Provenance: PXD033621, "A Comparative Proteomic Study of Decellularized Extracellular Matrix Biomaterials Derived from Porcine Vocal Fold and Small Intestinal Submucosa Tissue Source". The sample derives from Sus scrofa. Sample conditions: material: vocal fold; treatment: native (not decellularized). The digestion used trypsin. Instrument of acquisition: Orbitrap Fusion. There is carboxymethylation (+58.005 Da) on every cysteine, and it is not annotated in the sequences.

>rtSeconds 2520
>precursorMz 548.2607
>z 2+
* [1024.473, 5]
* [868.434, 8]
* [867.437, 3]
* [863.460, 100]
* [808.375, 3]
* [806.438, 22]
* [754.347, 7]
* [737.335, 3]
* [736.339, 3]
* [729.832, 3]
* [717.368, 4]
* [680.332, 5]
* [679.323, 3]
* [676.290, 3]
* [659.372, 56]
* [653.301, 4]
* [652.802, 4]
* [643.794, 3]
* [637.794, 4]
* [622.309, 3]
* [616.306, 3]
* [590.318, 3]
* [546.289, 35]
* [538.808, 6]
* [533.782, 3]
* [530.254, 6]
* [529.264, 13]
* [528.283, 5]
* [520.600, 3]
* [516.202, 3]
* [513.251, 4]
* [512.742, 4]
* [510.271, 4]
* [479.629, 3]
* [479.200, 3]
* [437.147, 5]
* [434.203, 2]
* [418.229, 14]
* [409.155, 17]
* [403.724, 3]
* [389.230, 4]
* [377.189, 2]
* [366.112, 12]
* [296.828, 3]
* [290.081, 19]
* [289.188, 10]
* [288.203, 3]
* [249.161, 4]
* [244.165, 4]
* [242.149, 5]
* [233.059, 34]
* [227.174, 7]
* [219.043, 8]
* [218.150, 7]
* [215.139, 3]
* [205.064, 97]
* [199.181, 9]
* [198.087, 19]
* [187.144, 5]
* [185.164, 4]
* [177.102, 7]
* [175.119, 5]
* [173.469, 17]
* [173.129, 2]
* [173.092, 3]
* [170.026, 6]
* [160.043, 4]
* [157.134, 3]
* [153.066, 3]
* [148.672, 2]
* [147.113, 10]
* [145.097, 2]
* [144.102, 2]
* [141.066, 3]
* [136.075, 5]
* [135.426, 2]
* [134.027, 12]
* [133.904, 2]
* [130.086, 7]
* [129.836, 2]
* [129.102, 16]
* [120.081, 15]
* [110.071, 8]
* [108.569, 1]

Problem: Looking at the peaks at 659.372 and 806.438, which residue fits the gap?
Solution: Observed difference: 147.066. Matching residue: phenylalanine (F). Residue mass: 147.068.

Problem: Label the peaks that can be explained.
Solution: 147.113: y1, 218.150: y2, 289.188: y3, 418.229: y4, 546.289: y5, 659.372: y6, 806.438: y7, 403.724: y7 2+, 863.460: y8, 1024.473: y9, 512.742: y9 2+, 233.059: b2, 290.081: b3, 437.147: b4, 129.102: y1-H2O, 130.086: y1-NH3, 528.283: y5-H2O, 529.264: y5-NH3, 205.064: a2, 409.155: a4, 219.043: int(CG), 242.149: int(IQ), 366.112: int(CGF), 120.081: imm. F

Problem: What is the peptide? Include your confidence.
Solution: ACGFIQEAAK
Reliability: 0.99

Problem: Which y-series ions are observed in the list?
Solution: y1, y2, y3, y4, y5, y6, y7, y8 and y9.

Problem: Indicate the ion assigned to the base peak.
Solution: The peak at m/z 863.460 belongs to y8, i.e. the last 8 residues (GFIQEAAK), charge 1+.